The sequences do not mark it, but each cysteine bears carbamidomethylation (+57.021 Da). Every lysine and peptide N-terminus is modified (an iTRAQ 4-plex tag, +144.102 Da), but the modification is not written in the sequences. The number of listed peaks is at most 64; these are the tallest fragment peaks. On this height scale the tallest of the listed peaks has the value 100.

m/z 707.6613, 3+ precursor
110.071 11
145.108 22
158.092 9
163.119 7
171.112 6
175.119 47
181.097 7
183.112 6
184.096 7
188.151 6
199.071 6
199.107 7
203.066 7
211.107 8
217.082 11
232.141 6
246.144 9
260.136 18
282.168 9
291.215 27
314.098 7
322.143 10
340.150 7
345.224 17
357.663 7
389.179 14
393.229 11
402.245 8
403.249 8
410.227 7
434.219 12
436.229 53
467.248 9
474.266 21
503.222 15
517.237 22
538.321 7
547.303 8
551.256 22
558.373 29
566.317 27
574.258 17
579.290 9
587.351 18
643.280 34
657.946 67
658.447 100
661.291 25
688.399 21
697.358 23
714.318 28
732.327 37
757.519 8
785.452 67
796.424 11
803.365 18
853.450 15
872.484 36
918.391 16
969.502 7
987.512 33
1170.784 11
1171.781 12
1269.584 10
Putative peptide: DEQGSAADSEDSPTIEAVR (0.99)
PTMs: only the fixed ones | Chemical formula: C82[13C]3H137N24[15N]O38 | Error: -0.3 ppm | Bonds covered: 16 of 18 | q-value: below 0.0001 | Species: Mus musculus | Neutral mass: 2119.962 Da | Order not fixed by the main ion series: S9-E10, A17-V18
Fragment matches: y1 (175.119), y3 (345.224), y4 (474.266), y5 (587.351), y6 (688.399), y7 (785.452), y7++ (393.229), y8 (872.484), y9 (987.512), b1 (260.136), b2 (389.179), b3 (517.237), b4 (574.258), b5 (661.291), b6 (732.327), b7 (803.365), b8 (918.391), y1-NH3 (158.092), y9-H2O (969.502), b5-H2O (643.280), b6-H2O (714.318), a1 (232.141), AV internal (171.112), PT-H2O internal (181.097), SE-H2O internal (199.071), PT internal (199.107), DS internal (203.066), SE internal (217.082), whole tag (145.108)

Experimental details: Sample from Mus musculus. The protease here was trypsin. The instrument was Q Exactive.